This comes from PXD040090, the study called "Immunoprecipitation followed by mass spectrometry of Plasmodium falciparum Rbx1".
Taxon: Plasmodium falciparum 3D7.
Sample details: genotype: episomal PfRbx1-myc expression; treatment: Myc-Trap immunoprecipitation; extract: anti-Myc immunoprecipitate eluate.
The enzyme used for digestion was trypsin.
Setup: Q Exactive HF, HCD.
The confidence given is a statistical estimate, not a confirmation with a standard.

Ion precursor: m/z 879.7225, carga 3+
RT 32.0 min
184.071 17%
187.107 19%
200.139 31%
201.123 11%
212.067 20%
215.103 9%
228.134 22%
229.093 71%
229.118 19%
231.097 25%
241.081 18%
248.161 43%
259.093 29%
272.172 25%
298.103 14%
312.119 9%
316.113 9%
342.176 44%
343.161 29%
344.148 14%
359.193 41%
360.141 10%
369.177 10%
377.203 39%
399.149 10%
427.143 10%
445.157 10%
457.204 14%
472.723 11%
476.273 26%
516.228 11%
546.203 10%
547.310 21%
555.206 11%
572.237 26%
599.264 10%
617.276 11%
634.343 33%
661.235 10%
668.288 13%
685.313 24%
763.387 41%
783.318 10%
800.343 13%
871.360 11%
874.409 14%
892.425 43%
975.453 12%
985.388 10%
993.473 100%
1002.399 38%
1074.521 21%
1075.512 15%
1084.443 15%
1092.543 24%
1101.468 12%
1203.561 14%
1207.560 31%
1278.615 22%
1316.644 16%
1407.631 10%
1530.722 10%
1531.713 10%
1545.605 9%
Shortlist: unidentified
Precursor neutral mass: 2636.146 Da